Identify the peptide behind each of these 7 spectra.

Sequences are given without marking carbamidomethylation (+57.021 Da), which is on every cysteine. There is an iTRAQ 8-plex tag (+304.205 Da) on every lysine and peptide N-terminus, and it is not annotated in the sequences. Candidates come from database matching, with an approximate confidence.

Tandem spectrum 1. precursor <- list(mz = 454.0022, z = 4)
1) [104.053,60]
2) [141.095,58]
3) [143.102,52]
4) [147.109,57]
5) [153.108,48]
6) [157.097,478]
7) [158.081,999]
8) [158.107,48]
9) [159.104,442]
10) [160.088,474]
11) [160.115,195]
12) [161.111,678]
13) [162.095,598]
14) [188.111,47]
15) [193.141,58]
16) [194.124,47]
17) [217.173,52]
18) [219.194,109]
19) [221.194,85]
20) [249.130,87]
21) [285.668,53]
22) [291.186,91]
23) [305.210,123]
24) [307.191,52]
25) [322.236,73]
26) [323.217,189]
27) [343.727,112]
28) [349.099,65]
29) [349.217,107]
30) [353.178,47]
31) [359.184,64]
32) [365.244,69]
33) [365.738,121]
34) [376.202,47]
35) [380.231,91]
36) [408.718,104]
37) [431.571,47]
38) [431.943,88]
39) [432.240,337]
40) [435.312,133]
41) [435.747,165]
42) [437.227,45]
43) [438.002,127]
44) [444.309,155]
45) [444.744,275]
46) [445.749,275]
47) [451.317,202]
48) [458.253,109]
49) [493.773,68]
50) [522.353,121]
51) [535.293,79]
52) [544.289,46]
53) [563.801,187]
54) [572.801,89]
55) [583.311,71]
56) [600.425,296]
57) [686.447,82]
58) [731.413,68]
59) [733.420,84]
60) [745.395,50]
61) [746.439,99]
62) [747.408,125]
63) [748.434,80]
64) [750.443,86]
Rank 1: QHM[Oxidation]VVATGM[Oxidation]AK (fairly high, 90%)
Modifications: oxidation on M3 and oxidation on M9; Formula: C63[13C]14H133N21[15N]2O22S2; Bonds covered: 9 of 10; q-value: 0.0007; Protein: Uncharacterized protein (PTTT1_LOCUS2329, A0A8J9SDG2); Location: 62-72
Fragment matches: 451.317 y(1) | 563.801 b(8)-H2O²⁺ | 438.002 parent-CH4SO⁴⁺ | 305.210 cleaved tag | 522.353 y(2) | 458.253 b(5)²⁺ | 408.718 b(4)²⁺ | 572.801 b(8)²⁺ | 535.293 b(7)-H2O²⁺ | 493.773 b(6)²⁺ | 359.184 b(3)²⁺ | 104.053 imm M | 285.668 b(2)²⁺ | 544.289 b(7)²⁺

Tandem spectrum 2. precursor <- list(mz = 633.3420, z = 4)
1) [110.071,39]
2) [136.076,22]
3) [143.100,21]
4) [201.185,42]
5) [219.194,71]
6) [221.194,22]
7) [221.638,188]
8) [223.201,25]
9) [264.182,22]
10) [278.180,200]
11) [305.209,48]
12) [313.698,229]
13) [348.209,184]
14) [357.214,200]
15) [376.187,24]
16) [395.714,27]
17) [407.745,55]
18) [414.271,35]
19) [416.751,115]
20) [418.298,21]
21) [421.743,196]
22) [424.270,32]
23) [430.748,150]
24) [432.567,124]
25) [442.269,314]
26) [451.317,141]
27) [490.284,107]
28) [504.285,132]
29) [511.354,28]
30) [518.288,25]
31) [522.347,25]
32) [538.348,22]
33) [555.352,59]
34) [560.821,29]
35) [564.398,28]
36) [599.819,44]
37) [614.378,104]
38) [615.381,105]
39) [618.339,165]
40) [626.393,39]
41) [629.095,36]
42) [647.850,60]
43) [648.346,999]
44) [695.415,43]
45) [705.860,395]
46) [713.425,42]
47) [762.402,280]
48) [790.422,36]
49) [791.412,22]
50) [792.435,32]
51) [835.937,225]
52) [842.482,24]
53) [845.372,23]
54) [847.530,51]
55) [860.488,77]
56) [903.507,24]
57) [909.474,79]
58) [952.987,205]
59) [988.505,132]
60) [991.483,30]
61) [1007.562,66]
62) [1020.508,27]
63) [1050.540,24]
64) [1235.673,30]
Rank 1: HIASFFLDPYSRPEDK (high, 99%)
Modifications: only the fixed ones; Formula: C103[13C]14H176N28[15N]2O32; Bonds covered: 12 of 15; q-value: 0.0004; Protein: oligopeptidase A (PTTT1_LOCUS2344, A0A8J9RZ95); Location: 441-456
Fragment matches: 648.346 y(8)²⁺ | 705.860 y(9)²⁺ | 442.269 b(1) | 762.402 y(10)²⁺ | 313.698 b(3)²⁺ | 835.937 y(11)²⁺ | 952.987 y(13)²⁺ | 278.180 b(2)²⁺ | 357.214 b(4)²⁺ | 421.743 b(5)-H2O²⁺ | 221.638 b(1)²⁺ | 348.209 b(4)-H2O²⁺ | 618.339 b(8)²⁺ | 430.748 b(5)²⁺ | 451.317 y(1) | 988.505 y(14)²⁺ | 504.285 b(6)²⁺ | 432.567 y(8)³⁺ | 909.474 y(12)²⁺ | 860.488 b(5) | 1007.562 b(6) | 555.352 b(2) | 305.209 cleaved tag | 599.819 y(7)²⁺ | 695.415 b(4)-H2O | 713.425 b(4) | 626.393 b(3) | 110.071 imm H | 629.095 parent-NH3⁴⁺ | 414.271 a(1) | 792.435 y(4) | 1235.673 b(8) | 560.821 b(7)²⁺ | 518.288 y(6)²⁺ | 842.482 b(5)-H2O | 376.187 int(FLD) | 136.076 imm Y

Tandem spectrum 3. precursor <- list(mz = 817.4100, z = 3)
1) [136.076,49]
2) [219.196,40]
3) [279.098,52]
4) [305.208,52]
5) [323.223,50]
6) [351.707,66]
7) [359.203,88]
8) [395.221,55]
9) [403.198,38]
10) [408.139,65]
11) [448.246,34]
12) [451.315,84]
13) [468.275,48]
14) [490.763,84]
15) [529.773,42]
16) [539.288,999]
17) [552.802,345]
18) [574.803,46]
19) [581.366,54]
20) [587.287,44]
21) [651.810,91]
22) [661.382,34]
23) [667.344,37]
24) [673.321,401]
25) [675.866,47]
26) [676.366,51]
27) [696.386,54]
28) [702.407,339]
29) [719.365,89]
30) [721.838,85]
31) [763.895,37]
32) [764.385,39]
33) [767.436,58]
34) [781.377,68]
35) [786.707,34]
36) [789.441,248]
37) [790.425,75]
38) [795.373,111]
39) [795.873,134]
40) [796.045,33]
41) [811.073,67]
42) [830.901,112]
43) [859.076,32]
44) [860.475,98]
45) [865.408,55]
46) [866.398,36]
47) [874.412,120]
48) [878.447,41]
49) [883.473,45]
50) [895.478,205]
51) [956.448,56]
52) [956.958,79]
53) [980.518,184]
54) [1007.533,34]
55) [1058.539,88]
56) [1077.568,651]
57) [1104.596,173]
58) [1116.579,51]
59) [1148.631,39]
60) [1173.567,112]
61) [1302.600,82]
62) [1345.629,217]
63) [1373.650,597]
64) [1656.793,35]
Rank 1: YLDAQYDEAPPPQLGEPSR (high, 99%)
Modifications: only the fixed ones; Formula: C102[13C]7H164N27[15N]O36; Bonds covered: 12 of 18; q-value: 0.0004; Protein: Isocitrate dehydrogenase [NAD(+)] 1, mitochondrial (IDH1, B7G620); Location: 473-491
Fragment matches: 539.288 y(10)²⁺ | 1077.568 y(10) | 1373.650 b(9) | 895.478 b(5) | 980.518 y(9) | 1173.567 b(7) | 359.203 y(3) | 1058.539 b(6) | 490.763 y(9)²⁺ | 1302.600 b(8) | 408.139 int(YDE) | 767.436 b(4) | 696.386 b(3) | 581.366 b(2) | 279.098 int(YD) | 136.076 imm Y | 468.275 b(1) | 574.803 y(11)²⁺ | 883.473 y(8) | 878.447 b(5)-NH3

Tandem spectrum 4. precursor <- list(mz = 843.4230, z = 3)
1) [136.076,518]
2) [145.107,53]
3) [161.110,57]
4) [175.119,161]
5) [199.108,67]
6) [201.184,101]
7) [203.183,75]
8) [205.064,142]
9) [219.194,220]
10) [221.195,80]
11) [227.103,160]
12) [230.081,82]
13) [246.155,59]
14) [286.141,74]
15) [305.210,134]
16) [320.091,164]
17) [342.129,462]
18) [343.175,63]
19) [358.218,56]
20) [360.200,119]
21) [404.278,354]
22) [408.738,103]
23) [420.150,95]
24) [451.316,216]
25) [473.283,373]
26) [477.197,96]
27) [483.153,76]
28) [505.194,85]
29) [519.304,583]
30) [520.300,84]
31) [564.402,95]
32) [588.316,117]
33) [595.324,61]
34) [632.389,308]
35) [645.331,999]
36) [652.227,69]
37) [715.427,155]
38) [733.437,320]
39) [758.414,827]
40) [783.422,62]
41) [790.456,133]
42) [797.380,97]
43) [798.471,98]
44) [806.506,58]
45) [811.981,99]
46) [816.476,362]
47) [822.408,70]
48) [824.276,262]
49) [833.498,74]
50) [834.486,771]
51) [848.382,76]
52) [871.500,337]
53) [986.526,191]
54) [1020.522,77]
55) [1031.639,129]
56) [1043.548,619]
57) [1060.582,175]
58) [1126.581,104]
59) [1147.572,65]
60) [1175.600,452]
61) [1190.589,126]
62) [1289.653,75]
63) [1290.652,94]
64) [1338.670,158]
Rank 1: VDITTPEDYM[Oxidation]GDILGDINAR (high, 99%)
Modifications: oxidation on M10; Formula: C101[13C]7H174N27[15N]O39S; Bonds covered: 18 of 19; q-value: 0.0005; Protein: Elongation factor G, mitochondrial (PHATRDRAFT_11189, B7FVU7); Location: 640-659
Fragment matches: 645.331 y(6) | 758.414 y(7) | 834.486 b(5) | 1043.548 y(10) | 519.304 b(2) | 136.076 imm Y | 342.129 int(PED) | 1175.600 b(8) | 473.283 y(4) | 816.476 b(5)-H2O | 404.278 b(1) | 871.500 y(8) | 733.437 b(4) | 632.389 b(3) | 986.526 y(9) | 1060.582 b(7) | 320.091 int(M[Oxidation]GD) | 175.119 y(1) | 227.103 int(PE) | 1338.670 b(9) | 715.427 b(4)-H2O | 205.064 int(M[Oxidation]G) | 305.210 cleaved tag | 1190.589 y(11) | 360.200 y(3) | 588.316 y(5) | 1126.581 y(11)-CH4SO | 1290.652 y(12)-CH4SO isotope | 505.194 int(PEDY) | 483.153 int(DYM[Oxidation]G) | 1289.653 y(12)-CH4SO | 286.141 int(GDI) | 652.227 int(PEDYM[Oxidation]) | 199.108 int(TP) | 343.175 y(3)-NH3 | 246.155 y(2)

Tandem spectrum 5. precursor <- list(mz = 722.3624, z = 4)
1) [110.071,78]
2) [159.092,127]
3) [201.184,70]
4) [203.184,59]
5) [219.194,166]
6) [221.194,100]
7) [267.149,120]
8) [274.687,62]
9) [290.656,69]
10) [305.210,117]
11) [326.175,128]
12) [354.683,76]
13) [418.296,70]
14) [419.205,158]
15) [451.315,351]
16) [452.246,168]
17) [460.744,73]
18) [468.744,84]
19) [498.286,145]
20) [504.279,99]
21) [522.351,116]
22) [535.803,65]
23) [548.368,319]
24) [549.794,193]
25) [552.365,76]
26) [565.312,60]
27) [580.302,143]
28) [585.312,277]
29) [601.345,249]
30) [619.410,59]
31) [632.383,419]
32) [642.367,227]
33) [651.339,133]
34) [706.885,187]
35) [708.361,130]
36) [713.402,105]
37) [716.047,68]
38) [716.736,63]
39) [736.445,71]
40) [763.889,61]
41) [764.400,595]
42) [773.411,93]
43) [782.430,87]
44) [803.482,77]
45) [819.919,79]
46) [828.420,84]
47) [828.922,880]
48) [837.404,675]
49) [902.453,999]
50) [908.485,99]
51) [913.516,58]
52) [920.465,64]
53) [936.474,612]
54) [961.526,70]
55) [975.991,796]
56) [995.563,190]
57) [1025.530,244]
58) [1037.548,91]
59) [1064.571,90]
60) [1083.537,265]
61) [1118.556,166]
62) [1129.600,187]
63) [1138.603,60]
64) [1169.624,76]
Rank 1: M[Oxidation]QAGEVFFEDETELRDFAK (high, 99%)
Modifications: oxidation on M1; Formula: C114[13C]14H196N30[15N]2O41S; Bonds covered: 13 of 18; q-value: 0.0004; Protein: NADP-dependent oxidoreductase domain-containing protein (PHATRDRAFT_42736, B7FPC8); Location: 330-348
Fragment matches: 902.453 y(12)²⁺ | 828.922 y(11)²⁺ | 975.991 y(13)²⁺ | 837.404 b(5) | 936.474 b(6) | 764.400 y(10)²⁺ | 451.315 y(1) | 1083.537 b(7) | 1025.530 y(14)²⁺ | 642.367 y(8)²⁺ | 706.885 y(9)²⁺ | 452.246 b(1) | 1118.556 y(16)²⁺ | 419.205 int(RDF) | 580.302 b(2) | 651.339 b(3) | 708.361 b(4) | 305.210 cleaved tag | 522.351 y(2) | 773.411 b(5)-CH4SO | 819.919 y(11)-H2O²⁺

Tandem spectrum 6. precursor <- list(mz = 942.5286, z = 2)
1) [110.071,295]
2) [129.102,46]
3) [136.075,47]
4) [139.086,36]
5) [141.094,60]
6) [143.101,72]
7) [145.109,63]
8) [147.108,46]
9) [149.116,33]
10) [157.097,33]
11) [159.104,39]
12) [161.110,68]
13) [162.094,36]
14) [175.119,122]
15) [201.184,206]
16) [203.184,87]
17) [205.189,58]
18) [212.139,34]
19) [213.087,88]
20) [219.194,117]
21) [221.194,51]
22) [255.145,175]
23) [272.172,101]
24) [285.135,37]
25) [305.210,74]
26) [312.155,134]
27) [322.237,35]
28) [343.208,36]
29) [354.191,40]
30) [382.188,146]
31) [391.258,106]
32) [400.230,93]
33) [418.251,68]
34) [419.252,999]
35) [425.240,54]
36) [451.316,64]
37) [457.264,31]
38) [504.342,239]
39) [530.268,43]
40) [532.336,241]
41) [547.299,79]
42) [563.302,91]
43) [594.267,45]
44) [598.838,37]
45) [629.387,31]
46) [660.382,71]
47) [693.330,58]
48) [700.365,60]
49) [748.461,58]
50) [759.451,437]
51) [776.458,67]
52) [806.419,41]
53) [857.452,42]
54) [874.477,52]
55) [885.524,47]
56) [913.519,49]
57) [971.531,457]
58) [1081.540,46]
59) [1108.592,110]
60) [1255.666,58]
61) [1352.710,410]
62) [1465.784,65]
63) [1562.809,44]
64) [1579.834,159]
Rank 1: NLPFHPDVIFGAPR (high, 99%)
Modifications: only the fixed ones; Formula: C82[13C]7H134N23[15N]O21; Bonds covered: 13 of 13; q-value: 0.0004; Protein: Uncharacterized protein (PTTT1_LOCUS22019, A0A8J9T2V9); Location: 868-881
Fragment matches: 419.252 b(1) | 971.531 y(9) | 759.451 y(7) | 1352.710 y(12) | 110.071 imm H | 532.336 b(2) | 504.342 a(2) | 255.145 y(2)-NH3 | 382.188 int(PFH) | 312.155 int(PDV) | 175.119 y(1) | 1108.592 y(10) | 391.258 a(1) | 272.172 y(2) | 400.230 y(4) | 563.302 b(7)²⁺ | 213.087 int(PD) | 547.299 y(5) | 305.210 cleaved tag | 660.382 y(6) | 776.458 b(4) | 1465.784 y(13) | 748.461 a(4) | 693.330 int(PFHPDV) | 1255.666 y(11) | 425.240 int(PDVI) | 874.477 y(8) | 913.519 b(5) | 885.524 a(5) | 594.267 int(PFHPD) | 530.268 y(5)-NH3 | 857.452 y(8)-NH3 | 285.135 int(FH) | 343.208 y(3) | 629.387 b(3)

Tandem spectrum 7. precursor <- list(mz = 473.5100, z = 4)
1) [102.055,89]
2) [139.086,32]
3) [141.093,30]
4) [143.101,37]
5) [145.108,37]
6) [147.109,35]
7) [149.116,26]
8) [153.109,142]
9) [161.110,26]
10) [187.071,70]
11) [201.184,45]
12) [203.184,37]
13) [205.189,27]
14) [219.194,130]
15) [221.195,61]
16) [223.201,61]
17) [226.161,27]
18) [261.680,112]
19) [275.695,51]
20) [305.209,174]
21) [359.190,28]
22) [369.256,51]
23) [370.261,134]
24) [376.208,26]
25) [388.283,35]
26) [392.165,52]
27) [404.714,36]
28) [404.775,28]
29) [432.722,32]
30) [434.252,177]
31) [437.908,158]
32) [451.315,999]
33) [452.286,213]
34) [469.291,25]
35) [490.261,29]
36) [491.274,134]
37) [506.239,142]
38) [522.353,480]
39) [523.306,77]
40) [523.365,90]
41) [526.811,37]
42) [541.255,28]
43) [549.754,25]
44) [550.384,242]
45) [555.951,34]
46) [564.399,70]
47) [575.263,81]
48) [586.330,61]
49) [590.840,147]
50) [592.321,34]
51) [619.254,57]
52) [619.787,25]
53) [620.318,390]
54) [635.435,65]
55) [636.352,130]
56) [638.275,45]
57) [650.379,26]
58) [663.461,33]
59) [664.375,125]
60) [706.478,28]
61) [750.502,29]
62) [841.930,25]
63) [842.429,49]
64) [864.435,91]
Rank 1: EGEPFM[Oxidation]SSAIAK (high, 99%)
Modifications: oxidation on M6; Formula: C69[13C]14H135N19[15N]2O26S; Bonds covered: 8 of 11; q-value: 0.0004; Protein: Uncharacterized protein (PHATRDRAFT_54686, B7G2A6); Location: 739-750
Fragment matches: 451.315 y(1) | 522.353 y(2) | 620.318 b(3) | 434.252 b(1) | 305.209 cleaved tag | 491.274 b(2) | 636.352 y(9)²⁺ | 261.680 y(2)²⁺ | 864.435 b(5) | 102.055 imm E | 187.071 int(GE) | 635.435 y(3) | 392.165 int(PFM[Oxidation]) | 592.321 a(3) | 706.478 y(4) | 359.190 int(SSAI) | 226.161 y(1)²⁺

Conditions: Sample organism: Phaeodactylum tricornutum. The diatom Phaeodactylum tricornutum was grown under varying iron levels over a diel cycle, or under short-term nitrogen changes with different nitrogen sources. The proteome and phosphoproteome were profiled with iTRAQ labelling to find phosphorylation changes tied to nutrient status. Digestion enzyme: trypsin. Which instrument? LTQ Orbitrap Velos.